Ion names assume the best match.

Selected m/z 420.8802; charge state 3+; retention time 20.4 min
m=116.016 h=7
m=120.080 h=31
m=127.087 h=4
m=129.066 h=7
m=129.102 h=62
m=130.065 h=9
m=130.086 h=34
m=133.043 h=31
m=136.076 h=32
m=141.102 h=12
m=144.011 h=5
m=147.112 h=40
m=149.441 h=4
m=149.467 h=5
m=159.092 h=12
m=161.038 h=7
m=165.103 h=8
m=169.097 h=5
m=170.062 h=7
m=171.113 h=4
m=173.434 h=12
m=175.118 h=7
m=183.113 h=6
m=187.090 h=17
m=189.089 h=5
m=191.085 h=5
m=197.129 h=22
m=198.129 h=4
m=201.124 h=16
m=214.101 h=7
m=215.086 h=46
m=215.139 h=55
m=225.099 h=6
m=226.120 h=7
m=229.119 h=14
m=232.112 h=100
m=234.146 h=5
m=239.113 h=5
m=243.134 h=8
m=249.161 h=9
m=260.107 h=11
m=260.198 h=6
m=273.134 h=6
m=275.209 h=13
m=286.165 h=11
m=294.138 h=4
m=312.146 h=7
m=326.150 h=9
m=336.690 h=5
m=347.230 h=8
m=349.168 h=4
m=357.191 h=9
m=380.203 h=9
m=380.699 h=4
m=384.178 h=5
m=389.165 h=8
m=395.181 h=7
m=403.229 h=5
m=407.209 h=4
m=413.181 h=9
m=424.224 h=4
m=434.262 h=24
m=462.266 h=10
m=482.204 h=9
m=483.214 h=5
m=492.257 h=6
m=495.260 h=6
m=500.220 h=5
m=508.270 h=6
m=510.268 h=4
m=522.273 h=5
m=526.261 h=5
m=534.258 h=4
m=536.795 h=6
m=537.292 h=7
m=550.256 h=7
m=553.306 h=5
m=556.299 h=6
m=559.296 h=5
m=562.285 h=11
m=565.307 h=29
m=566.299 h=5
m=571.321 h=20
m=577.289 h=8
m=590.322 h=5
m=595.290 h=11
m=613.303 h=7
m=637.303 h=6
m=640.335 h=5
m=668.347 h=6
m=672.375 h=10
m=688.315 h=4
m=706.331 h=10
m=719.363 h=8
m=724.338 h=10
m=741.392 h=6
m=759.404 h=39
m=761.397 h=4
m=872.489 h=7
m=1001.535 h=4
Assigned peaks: y1 = 147.11 | y2 = 260.20 | y3 = 347.23 | y4 = 434.26 | y5 = 571.32 | y5(2+) = 286.17 | y6 = 672.38 | y6(2+) = 336.69 | y7 = 759.40 | y7(2+) = 380.20 | y8 = 872.49 | y9 = 1001.54 | b2 = 260.11 | y1-H2O = 129.10 | y1-NH3 = 130.09 | y5-H2O = 553.31 | y7-H2O = 741.39 | y9-H2O(2+) = 492.26 | a1 = 133.04 | a2 = 232.11 | int STH = 326.15 | int STHS = 413.18
Sequence: C(+57.02)VEISTHSSLK, 0.99
Mods: carbamidomethylation on C1; Mass error: +0.6 ppm; Matched intensity: 39%; Bond coverage: 9 of 10; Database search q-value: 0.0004; Protein's organism: Fusobacterium nucleatum; Order not fixed by the main ion series: C1-V2

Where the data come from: Biological source: Fusobacterium nucleatum subsp. nucleatum ATCC 23726. The sample: strain: ATCC 23726. The digestion used trypsin. Data were collected with HCD fragmentation on Orbitrap Fusion.